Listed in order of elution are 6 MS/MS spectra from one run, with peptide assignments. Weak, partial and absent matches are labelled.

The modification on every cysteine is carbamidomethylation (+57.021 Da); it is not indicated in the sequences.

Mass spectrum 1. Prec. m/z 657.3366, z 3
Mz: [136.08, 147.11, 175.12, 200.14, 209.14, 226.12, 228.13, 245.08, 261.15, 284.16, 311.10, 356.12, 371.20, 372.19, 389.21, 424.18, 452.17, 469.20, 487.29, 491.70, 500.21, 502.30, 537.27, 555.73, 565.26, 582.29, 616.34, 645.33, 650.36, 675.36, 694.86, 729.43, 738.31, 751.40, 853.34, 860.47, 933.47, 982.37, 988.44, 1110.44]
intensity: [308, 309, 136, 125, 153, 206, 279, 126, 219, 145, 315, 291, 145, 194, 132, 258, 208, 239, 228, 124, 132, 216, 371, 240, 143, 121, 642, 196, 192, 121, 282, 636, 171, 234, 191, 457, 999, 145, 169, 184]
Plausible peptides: {"SN[Ammonia-loss]GNLLVNNKPADYPAATK": 0.20, "SNGN[Ammonia-loss]LLVNNKPADYPAATK": 0.20}
The fragments leave the site open.
Precursor neutral mass: 1968.988 Da
Interpreted peaks, assuming the first: 933.47 (y9), 147.11 (y1), 136.08 (immonium Y), 356.12 (b4), 694.86 (y13(2+)), 469.20 (b5), 751.40 (y14(2+)), 487.29 (y5), 452.17 (b5-17), 645.33 (y12(2+)), 650.36 (y6), 565.26 (b6-17), 582.29 (b6)

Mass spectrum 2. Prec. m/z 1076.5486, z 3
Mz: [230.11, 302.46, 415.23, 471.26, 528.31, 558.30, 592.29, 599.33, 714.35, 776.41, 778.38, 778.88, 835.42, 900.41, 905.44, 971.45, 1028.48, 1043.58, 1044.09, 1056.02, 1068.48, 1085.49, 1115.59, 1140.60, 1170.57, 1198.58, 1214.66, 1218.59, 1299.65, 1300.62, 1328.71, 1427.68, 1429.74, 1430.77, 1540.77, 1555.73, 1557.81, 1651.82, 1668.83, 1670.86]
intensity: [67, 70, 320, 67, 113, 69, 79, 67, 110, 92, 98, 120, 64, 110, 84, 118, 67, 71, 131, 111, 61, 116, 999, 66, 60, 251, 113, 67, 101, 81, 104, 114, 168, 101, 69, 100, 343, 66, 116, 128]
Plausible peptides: {"RTNVQDGEAGGITQQIGATNVPIEAIQESTK isolated at M+2": 0.99}
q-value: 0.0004
Precursor neutral mass: 3226.624 Da (M+2 peak)
Interpreted peaks: 1115.59 (y10), 1557.81 (y15), 1198.58 (b12), 1429.74 (y13), 778.88 (b15(2+)+i), 971.45 (b9), 1085.49 (b11), 1668.83 (b16), 1427.68 (b14), 1214.66 (y11), 1056.02 (b21(2+)), 900.41 (b8), 714.35 (b6), 1328.71 (y12), 1555.73 (b15), 778.38 (b15(2+)), 776.41 (y7), 905.44 (y8), 592.29 (y5), 558.30 (y10(2+)), 1540.77 (y15-17), 471.26 (b4), 599.33 (b5), 1028.48 (b10), 230.11 (int. TQ), 1651.82 (b16-17), 1068.48 (b11-17)

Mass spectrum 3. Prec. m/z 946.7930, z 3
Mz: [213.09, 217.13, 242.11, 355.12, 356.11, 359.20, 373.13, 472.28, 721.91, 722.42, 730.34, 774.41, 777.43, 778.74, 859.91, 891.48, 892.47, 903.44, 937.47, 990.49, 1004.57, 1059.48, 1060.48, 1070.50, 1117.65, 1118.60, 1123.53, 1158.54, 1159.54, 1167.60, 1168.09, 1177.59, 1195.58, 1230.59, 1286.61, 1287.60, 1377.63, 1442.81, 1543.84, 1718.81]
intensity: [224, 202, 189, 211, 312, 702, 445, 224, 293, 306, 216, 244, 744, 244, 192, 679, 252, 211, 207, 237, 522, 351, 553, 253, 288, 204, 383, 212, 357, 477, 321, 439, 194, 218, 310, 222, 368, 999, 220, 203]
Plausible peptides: {"QEDMPFSCEGLTPDIIINPHAIPSR isolated at M+1": 0.90}
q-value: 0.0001
Protein: DNA-directed RNA polymerase subunit beta (A0A7M7QEI8)
Residues: 951-975
Precursor neutral mass: 2837.357 Da (M+1 peak)
Interpreted peaks: 1442.81 (y13), 777.43 (y7), 359.20 (y3), 891.48 (y8), 1004.57 (y9), 1167.60 (y21(2+)), 373.13 (b3), 356.11 (b3-17), 722.42 (y13(2+)+i), 721.91 (y13(2+)), 1117.65 (y10), 213.09 (int. PD), 472.28 (y4), 1543.84 (y14), 355.12 (b3-18)

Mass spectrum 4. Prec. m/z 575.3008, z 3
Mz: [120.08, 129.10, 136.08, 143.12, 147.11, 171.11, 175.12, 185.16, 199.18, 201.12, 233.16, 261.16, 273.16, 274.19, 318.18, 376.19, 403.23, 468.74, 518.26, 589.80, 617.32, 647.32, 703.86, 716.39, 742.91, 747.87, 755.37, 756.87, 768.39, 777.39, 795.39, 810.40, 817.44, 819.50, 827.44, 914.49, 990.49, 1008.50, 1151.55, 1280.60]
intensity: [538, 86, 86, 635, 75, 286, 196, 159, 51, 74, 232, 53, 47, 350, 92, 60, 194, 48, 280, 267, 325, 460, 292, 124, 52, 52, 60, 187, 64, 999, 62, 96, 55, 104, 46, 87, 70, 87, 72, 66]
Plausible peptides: {"AVFIDLEPTVVDEVR, carrying a sodium ion in place of a proton (+21.982 Da) at an undetermined site": 0.90}
Precursor neutral mass: 1722.881 Da
Interpreted peaks: 777.39 (y13(2+)), 143.12 (a2), 120.08 (immonium F), 647.32 (y11(2+)), 274.19 (y2), 617.32 (y5), 703.86 (y12(2+)), 171.11 (b2), 518.26 (y4), 233.16 (int. FI-28), 175.12 (y1), 403.23 (y3), 716.39 (y6), 810.40 (b7), 318.18 (b3), 914.49 (y8), 1008.50 (b9), 201.12 (int. TV), 990.49 (b9-18), 768.39 (y13-18(2+)), 817.44 (y7), 261.16 (int. FI)

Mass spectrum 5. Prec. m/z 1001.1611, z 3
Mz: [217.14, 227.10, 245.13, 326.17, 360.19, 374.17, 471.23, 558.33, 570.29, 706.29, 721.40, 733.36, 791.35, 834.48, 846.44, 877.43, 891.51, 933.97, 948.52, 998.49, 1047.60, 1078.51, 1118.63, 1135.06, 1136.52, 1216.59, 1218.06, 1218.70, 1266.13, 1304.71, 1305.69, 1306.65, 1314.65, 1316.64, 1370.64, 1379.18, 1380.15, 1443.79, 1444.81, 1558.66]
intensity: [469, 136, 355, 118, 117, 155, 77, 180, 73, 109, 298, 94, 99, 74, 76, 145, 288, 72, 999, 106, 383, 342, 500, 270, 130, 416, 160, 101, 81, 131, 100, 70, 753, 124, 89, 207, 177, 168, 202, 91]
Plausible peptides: no peptide assigned
Precursor neutral mass: 3000.461 Da

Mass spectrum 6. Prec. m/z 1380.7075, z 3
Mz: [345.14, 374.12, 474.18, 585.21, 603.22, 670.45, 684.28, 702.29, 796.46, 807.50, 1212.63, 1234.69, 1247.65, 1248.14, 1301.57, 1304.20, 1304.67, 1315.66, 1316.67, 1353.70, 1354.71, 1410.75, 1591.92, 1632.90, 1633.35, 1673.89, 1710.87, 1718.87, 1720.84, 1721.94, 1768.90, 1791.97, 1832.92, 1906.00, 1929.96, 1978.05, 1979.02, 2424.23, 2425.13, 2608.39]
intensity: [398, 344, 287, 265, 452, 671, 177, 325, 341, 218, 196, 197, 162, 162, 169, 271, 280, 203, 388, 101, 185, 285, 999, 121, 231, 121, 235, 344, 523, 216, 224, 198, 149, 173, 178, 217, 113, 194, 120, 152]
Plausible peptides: {"TQDEEVGDGTTSVIVLAGEM[Oxidation]LAN[Deamidated]AEPFLEQGLHPTVIIK isolated at M+1": 0.85, "TQDEEVGDGTTSVIVLAGEM[Oxidation]LANAEPFLEQGLHPTVIIK isolated at M+2": 0.05}
The extra dalton could be deamidation or an isotope peak.
Protein: T-complex protein 1 subunit gamma (A0A7M6UMW5)
Residues: 88-126
Precursor neutral mass: 4139.101 Da (M+1 peak)
Interpreted peaks, assuming the first: 1591.92 (y14), 670.45 (y6), 603.22 (b5), 345.14 (b3), 796.46 (y14(2+)), 702.29 (b6), 474.18 (b4), 1410.75 (y26(2+)), 1304.67 (y24(2+)), 585.21 (b5-18), 1710.87 (y33-17(2+)), 1633.35 (y31(2+)), 1768.90 (y34(2+)), 807.50 (y7), 1978.05 (y18), 1791.97 (y16), 1234.69 (y11), 1212.63 (y22(2+)), 2424.23 (y22), 684.28 (b6-18), 1301.57 (b13-18), 1248.14 (y23(2+)), 2608.39 (y24)

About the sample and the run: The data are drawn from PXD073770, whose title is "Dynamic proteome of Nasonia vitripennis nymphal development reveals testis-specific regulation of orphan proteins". The biological source of the sample is Nasonia vitripennis. Enzyme used for proteolysis: trypsin. Data acquired on Q Exactive HF.